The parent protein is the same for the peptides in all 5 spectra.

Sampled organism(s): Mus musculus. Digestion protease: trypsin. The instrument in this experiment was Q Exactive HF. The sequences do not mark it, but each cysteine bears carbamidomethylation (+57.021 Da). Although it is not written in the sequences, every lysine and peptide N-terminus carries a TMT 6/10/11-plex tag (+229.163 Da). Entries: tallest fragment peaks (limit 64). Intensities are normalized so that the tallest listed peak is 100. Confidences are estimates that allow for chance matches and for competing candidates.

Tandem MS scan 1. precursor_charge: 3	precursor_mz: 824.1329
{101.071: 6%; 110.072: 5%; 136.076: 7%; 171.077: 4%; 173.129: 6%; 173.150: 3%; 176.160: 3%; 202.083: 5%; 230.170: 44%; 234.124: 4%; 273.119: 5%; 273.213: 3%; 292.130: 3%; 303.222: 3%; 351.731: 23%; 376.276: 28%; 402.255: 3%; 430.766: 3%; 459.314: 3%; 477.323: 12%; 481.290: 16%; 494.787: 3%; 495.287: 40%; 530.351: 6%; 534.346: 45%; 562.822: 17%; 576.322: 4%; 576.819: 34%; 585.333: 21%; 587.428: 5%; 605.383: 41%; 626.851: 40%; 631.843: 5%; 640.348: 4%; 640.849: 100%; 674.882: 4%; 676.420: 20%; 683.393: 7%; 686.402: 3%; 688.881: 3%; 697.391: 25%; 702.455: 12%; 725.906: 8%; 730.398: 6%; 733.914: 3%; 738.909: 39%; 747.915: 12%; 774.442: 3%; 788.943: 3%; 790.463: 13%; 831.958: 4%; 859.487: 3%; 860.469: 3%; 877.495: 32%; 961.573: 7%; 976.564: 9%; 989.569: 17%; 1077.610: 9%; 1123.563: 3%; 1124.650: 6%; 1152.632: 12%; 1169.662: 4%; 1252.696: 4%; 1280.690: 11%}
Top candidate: KDTGEYQLTVSNAAGTK (99%)
Peak identities: 101.07 [Imm-Q], 136.08 [Imm-Y], 202.08 [int. SN], 230.17 [tag ion], 273.12 [int. SNA], 292.13 [int. YQ], 351.73 [b2++], 376.28 [y1+], 402.26 [b3++], 430.77 [b4++], 459.31 [y2-H2O+], 477.32 [y2+], 495.29 [b5++], 534.35 [y3+], 576.82 [b6++], 587.43 [b1+], 605.38 [y4+], 631.84 [b7-H2O++], 640.85 [b7++], 676.42 [y5+], 688.88 [b8-NH3++], 697.39 [b8++], 702.46 [b2+], 738.91 [b9-H2O++], 747.92 [b9++], 788.94 [b10-NH3++], 790.46 [y6+], 831.96 [b11-H2O++], 859.49 [y7-H2O+], 860.47 [y7-NH3+], 877.50 [y7+], 961.57 [a5+], 976.56 [y8+], 989.57 [b5+], 1077.61 [y9+], 1152.63 [b6+], 1252.70 [a7+], 1280.69 [b7+]

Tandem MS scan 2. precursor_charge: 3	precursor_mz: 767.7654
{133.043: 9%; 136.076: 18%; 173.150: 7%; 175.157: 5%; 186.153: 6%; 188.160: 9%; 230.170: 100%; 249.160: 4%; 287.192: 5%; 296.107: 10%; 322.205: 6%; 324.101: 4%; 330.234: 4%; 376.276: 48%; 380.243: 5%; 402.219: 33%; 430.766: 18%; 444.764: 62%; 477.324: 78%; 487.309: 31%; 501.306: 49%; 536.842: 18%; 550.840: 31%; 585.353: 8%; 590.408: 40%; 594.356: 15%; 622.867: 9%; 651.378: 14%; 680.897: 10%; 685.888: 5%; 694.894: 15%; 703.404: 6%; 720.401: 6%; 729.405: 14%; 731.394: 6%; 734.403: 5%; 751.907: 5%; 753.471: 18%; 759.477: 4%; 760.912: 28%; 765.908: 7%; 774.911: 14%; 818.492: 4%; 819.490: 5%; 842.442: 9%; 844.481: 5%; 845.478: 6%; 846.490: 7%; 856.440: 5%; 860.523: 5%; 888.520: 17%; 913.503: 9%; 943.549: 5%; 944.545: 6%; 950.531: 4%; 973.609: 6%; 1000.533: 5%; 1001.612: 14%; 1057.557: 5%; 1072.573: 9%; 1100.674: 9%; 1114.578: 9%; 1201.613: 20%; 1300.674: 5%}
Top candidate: GDKELVSGGSCYITK (99%)
Peak identities: 133.04 [Imm-C(cam)], 136.08 [Imm-Y], 230.17 [tag ion], 287.19 [b1+], 296.11 [int. CY-CO], 324.10 [int. CY], 376.28 [y1+], 380.24 [b3++], 402.22 [b2+], 444.76 [b4++], 477.32 [y2+], 487.31 [int. KE], 501.31 [b5++], 550.84 [b6++], 585.35 [b7-H2O++], 590.41 [y3+], 594.36 [b7++], 622.87 [b8++], 651.38 [b9++], 685.89 [b10-H2O++], 694.89 [b10++], 753.47 [y4+], 759.48 [b3+], 765.91 [b11-H2O++], 774.91 [b11++], 856.44 [b12++], 860.52 [a4+], 888.52 [b4+], 913.50 [y5+], 950.53 [y13++], 973.61 [a5+], 1000.53 [y6+], 1001.61 [b5+], 1057.56 [y7+], 1100.67 [b6+], 1114.58 [y8+], 1201.61 [y9+], 1300.67 [y10+]

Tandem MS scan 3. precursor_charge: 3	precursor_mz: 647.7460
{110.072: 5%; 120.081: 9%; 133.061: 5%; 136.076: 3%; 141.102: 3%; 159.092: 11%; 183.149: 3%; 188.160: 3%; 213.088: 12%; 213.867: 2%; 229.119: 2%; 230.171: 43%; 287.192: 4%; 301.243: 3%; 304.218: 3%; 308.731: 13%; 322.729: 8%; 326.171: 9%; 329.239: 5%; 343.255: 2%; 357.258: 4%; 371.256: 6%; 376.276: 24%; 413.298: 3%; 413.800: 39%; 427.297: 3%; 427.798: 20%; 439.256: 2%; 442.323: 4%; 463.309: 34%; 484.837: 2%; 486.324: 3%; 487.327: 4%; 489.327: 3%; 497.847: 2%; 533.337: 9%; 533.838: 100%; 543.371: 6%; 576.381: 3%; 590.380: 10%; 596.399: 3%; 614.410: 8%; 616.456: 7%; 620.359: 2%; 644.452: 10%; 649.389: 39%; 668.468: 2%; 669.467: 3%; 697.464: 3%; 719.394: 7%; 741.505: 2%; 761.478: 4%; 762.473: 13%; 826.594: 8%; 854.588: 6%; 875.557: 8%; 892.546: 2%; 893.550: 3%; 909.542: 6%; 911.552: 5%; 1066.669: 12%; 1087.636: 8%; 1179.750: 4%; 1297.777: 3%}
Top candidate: GKPIPDIIWSK (99%)
Peak identities: 159.09 [Imm-W], 213.09 [int. PD], 229.12 [int. DI], 230.17 [tag ion], 287.19 [b1+], 322.73 [b2++], 326.17 [int. IPD], 371.26 [b3++], 376.28 [y1+], 427.80 [b4++], 439.26 [int. IPDI], 463.31 [y2+], 533.84 [b6++], 590.38 [b7++], 616.46 [a2+], 644.45 [b2+], 649.39 [y3+], 741.51 [b3+], 762.47 [y4+], 826.59 [a4+], 854.59 [b4+], 875.56 [y5+], 1066.67 [b6+], 1087.64 [y7+], 1179.75 [b7+], 1297.78 [y9+]

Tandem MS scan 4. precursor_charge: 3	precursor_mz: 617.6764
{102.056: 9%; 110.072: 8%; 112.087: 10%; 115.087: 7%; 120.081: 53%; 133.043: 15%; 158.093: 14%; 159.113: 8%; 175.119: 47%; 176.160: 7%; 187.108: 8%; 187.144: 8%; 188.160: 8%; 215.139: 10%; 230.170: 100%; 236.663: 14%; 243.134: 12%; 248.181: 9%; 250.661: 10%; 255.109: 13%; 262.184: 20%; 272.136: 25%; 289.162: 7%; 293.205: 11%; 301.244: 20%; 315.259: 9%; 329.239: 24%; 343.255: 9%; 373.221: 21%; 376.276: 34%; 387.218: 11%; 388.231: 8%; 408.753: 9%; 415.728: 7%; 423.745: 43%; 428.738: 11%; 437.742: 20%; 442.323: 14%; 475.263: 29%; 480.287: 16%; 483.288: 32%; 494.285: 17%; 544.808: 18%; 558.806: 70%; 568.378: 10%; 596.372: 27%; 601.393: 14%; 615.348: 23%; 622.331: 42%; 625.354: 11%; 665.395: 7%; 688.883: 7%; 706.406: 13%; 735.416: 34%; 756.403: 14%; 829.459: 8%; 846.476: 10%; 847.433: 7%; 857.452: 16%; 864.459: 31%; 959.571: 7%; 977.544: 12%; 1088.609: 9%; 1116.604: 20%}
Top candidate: RNLCTLELFSVNR (99%)
Peak identities: 102.06 [Imm-E], 112.09 [Imm-R-NH3], 120.08 [Imm-F], 133.04 [Imm-C(cam)], 158.09 [y1-NH3+], 159.11 [int. SV-CO], 175.12 [y1+], 187.11 [int. SV], 187.14 [int. TL-CO], 215.14 [int. TL], 230.17 [tag ion], 243.13 [int. LE], 250.66 [b2++], 272.14 [y2-NH3+], 289.16 [y2+], 387.22 [b4++], 388.23 [y3+], 428.74 [b5-H2O++], 437.74 [b5++], 475.26 [y4+], 483.29 [b2-NH3+], 494.29 [b6++], 558.81 [b7++], 596.37 [b3-NH3+], 615.35 [b8++], 622.33 [y5+], 688.88 [b9++], 735.42 [y6+], 756.40 [b4-NH3+], 847.43 [y7-NH3+], 857.45 [b5-NH3+], 864.46 [y7+], 977.54 [y8+], 1088.61 [a7+], 1116.60 [b7+]

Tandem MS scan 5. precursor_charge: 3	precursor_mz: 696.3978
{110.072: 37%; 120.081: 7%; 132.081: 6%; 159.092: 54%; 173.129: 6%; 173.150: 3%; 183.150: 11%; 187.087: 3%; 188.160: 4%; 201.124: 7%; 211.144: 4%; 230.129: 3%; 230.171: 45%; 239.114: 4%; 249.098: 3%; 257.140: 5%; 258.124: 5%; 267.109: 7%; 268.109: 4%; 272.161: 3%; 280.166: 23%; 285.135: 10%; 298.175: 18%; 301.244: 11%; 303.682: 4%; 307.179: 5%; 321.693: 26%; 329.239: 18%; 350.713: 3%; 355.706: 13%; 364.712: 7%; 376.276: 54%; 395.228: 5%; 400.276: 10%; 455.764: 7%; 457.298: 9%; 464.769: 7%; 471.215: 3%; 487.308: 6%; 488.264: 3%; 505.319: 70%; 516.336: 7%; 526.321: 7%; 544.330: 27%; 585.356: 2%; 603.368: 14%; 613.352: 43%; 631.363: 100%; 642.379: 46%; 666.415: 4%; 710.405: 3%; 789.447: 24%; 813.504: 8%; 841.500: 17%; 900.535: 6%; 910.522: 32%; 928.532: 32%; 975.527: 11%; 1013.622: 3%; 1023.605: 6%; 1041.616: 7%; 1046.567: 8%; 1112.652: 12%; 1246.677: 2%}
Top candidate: VAGSSPISIAWFHEK (99%)
Peak identities: 110.07 [Imm-H], 120.08 [Imm-F], 159.09 [Imm-W], 173.13 [int. IS-CO], 183.15 [int. PI-CO], 201.12 [int. IS], 211.14 [int. PI], 230.13 [int. AW-CO], 230.17 [tag ion], 239.11 [int. HE-CO], 249.10 [int. HE-H2O], 257.14 [int. FH-CO], 258.12 [int. AW], 267.11 [int. HE], 272.16 [int. SIA], 280.17 [int. SPI-H2O], 285.14 [int. FH], 298.18 [int. SPI], 301.24 [a1+], 321.69 [y3++], 329.24 [b1+], 376.28 [y1+], 395.23 [y4++], 400.28 [b2+], 457.30 [b3+], 471.22 [int. WFH], 487.31 [y2-H2O+], 488.26 [y5++], 505.32 [y2+], 516.34 [a4+], 526.32 [b4-H2O+], 544.33 [b4+], 603.37 [a5+], 613.35 [b5-H2O+], 631.36 [b5+], 642.38 [y3+], 710.41 [b6-H2O+], 789.45 [y4+], 813.50 [a7+], 841.50 [b7+], 900.54 [a8+], 910.52 [b8-H2O+], 928.53 [b8+], 975.53 [y5+], 1013.62 [a9+], 1023.61 [b9-H2O+], 1041.62 [b9+], 1046.57 [y6+], 1112.65 [b10+], 1246.68 [y8+]

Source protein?
Titin (Ttn, A2ASS6).